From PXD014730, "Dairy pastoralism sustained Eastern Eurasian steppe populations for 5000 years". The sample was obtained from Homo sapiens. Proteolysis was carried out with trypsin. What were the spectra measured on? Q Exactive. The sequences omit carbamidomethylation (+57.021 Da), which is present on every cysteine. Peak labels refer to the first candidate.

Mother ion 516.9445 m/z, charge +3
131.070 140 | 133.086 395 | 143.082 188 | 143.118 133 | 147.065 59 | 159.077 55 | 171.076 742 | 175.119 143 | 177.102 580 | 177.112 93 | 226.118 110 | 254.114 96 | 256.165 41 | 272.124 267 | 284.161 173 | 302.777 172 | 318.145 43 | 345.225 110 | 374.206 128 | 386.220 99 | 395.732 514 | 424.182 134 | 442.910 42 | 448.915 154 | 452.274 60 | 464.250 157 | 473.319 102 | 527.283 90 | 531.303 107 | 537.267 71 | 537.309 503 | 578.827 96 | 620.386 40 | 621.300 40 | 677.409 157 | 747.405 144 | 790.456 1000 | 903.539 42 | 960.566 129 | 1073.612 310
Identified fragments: 175.12 -> y1 | 345.23 -> y3 | 473.32 -> y4 | 620.39 -> y5 | 677.41 -> y6 | 790.46 -> y7 | 395.73 -> y7^2 | 903.54 -> y8 | 452.27 -> y8^2 | 960.57 -> y9 | 1073.61 -> y10 | 537.31 -> y10^2 | 448.92 -> y13^3 | 318.15 -> b3 | 578.83 -> y11-H2O^2 | 177.10 -> a2 | 143.08 -> int. P(+15.99)G-CO | 159.08 -> int. GT | 171.08 -> int. P(+15.99)G | 254.11 -> int. P(+15.99)GT-H2O | 272.12 -> int. P(+15.99)GT | 284.16 -> int. P(+15.99)GL
Ranking:
#1 GFP(+15.99)GTP(+15.99)GLP(+15.99)GFKGIR | 70%